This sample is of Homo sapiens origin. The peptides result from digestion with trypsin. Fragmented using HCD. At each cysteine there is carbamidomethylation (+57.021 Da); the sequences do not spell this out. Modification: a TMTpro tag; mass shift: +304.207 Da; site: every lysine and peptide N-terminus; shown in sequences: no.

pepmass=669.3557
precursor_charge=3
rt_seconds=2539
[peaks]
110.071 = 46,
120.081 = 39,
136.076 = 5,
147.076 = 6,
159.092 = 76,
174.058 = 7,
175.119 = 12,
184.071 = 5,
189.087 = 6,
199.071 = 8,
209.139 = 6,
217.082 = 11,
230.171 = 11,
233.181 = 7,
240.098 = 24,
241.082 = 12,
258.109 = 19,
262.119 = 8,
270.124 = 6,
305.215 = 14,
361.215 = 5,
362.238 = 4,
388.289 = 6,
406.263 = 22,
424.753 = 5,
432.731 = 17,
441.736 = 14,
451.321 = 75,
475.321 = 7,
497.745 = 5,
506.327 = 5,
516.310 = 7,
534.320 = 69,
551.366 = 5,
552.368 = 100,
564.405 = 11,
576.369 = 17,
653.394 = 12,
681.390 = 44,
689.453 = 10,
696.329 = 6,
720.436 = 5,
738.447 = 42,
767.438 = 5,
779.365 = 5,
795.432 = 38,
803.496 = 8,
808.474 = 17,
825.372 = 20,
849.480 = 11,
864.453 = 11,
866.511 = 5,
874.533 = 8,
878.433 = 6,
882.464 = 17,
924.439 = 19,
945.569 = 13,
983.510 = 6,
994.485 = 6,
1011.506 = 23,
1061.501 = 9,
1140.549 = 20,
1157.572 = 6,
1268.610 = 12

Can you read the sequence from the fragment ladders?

For precursor m/z 669.3557 and charge 3+: neutral mass 2005.045 Da.

y-ion series, C-terminus onward, starting at 19.018 (water plus a proton):
y1 451.321: +432.303 = K(+304.21)
y2 552.368: +101.047 = T
y3 738.447: +186.079 = W
y4 866.511: +128.064 = Q
The last y ion falls 1139.54 short of MH+, which corresponds to residues left unassigned

b ladder from the N-terminus, baseline proton = 1.007:
b1 406.263: +405.256 = T with the terminal +304.21
b2 534.320: +128.057 = Q
b3 681.390: +147.070 = F
b4 795.432: +114.042 = N
b5 882.464: +87.032 = S
b6 1011.506: +129.042 = E
b7 1140.549: +129.043 = E
b8 1268.610: +128.061 = Q
Final b -> MH+ less water: 719.43 = residues left unassigned

This spectrum was matched to TQFNSEEQWTK, which has a computed mass of 2005.040 Da.

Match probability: 0.99
Labelled peaks: y2 = 552.368; imm W = 159.092; y1 = 451.321; b2 = 534.320; b3 = 681.390; y3 = 738.447; imm F = 120.081; b4 = 795.432; internal EQ-H2O = 240.098; b6 = 1011.506; b1 = 406.263; b7 = 1140.549; internal EQ = 258.109; b5 = 882.464; tag ion = 305.215; b8 = 1268.610; a3 = 653.394; b5-H2O = 864.453; internal SE = 217.082; y4-NH3 = 849.480; internal SE-H2O = 199.071; internal FN = 262.119; b2-H2O = 516.310; a6 = 983.510; internal SE-CO = 189.087; b6-NH3 = 994.485; a4 = 767.438; y3-NH3 2+ = 361.215; a2 = 506.327; y4 = 866.511; y3-H2O = 720.436; y4-H2O 2+ = 424.753